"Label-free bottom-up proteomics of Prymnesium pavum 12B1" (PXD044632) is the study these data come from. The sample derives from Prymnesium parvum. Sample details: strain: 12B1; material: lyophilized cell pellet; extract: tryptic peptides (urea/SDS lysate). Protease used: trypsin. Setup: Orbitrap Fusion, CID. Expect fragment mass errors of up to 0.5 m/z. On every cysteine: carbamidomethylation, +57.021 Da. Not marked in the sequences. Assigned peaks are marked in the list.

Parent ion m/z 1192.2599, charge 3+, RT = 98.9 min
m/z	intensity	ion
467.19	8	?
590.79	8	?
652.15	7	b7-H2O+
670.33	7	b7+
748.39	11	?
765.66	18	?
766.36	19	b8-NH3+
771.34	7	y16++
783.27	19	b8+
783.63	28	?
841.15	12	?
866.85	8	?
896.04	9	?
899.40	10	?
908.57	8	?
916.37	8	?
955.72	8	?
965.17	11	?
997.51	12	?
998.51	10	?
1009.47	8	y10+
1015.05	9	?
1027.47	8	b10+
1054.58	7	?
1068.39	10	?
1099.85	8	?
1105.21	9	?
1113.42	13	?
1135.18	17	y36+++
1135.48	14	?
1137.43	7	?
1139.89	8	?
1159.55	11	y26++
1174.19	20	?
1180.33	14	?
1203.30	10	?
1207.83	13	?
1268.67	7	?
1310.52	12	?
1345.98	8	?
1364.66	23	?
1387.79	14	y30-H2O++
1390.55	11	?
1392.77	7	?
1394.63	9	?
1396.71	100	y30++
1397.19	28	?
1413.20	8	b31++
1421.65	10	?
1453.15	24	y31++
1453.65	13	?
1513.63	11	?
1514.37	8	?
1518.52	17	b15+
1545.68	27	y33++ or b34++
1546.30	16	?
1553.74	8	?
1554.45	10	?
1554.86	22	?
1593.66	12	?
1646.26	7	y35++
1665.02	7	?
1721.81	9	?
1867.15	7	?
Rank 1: GNISLGQLPM[+15.9949]ETGGM[+15.9949]GGSSLGGLGSFGASTAPAPLKPK
Estimated probability: 90%
Modified residues: oxidation on M10 and oxidation on M15
Elemental formula: C153H252N42O52S2
Explained intensity: 36%
Bond coverage: 10 of 37
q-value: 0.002
Protein match: Coatomer subunit delta (AB1Y20_012025, A0AB34IPR6)
Protein's organism: Prymnesium parvum
Stretches of unproven order: G1-N2, S4-Q7, P9-M10, E11-T12, G13-M15, G16-G22, L23-A28, S29-A31, P32-K38